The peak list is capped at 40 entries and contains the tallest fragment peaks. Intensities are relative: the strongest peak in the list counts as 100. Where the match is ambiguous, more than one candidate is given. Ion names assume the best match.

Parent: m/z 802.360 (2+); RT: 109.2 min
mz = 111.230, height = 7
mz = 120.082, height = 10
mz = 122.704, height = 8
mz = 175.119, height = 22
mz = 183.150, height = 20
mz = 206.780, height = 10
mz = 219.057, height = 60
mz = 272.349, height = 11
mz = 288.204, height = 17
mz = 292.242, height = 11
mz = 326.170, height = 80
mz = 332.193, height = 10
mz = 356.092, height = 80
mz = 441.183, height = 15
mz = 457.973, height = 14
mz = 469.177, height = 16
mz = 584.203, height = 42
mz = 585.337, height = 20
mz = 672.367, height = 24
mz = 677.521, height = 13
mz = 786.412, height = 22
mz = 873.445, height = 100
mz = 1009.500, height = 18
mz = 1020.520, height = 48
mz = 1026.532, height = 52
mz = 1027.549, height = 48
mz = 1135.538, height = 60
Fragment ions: 120.082 (imm(F)); 175.119 (y1); 288.204 (y2); 326.170 (DPI internal); 356.092 (b3); 441.183 (a4); 469.177 (b4); 584.203 (b5); 585.337 (y5); 672.367 (y6); 786.412 (y7); 873.445 (y8); 1020.520 (y9); 1135.538 (y10)
Proposed sequence: C[+39.9949]DPIDFSNSPEALR - 0.70 / something else - 0.30

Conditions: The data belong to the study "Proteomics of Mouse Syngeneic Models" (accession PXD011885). The specimen is from Mus musculus. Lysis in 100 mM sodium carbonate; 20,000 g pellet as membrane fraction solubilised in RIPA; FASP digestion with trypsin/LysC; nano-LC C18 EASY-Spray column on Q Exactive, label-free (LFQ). Sample conditions: strain: RENCA; tumor type: renal cancer; extract: membrane-enriched fraction. Protease: trypsin. Spectra were acquired by HCD fragmentation; the instrument was Q Exactive.